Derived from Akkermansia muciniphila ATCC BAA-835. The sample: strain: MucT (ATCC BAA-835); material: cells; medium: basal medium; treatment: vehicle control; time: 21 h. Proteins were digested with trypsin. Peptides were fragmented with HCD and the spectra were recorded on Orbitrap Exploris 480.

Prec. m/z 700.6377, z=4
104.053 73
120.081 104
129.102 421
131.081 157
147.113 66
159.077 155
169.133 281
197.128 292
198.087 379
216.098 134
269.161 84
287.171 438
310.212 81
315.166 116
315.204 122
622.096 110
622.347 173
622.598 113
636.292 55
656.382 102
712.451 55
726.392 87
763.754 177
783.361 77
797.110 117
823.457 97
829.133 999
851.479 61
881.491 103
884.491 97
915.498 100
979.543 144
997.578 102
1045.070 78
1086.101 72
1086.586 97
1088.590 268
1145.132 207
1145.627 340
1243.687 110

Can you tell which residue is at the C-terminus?
That is lysine (K).

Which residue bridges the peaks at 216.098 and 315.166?
A gap of 99.068 fits valine (V), residue mass 99.068.

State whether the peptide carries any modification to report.
No, none.

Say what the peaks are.
104.053: immonium M, 120.081: immonium F, 129.102: y1-H2O, 131.081: a2, 147.113: y1, 159.077: b2, 169.133: int VP-CO, 197.128: int VP, 198.087: b3-H2O, 216.098: b3, 287.171: a4, 310.212: int PVI, 315.166: b4, 315.204: y3, 656.382: y11++, 712.451: y6, 763.754: y19+++, 829.133: y21+++, 884.491: y8, 915.498: y15++, 979.543: y16++, 997.578: y9, 1045.070: y17++, 1088.590: y18++, 1145.132: y19++, 1145.627: y19++ M+1

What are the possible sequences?
ASGVPVISMKEFLEWKLGDRQLPAK - high, 99%

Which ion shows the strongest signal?
The signal at m/z 829.133 is annotated y21+++: the last 21 residues (PVISMKEFLEWKLGDRQLPAK), charge 3+.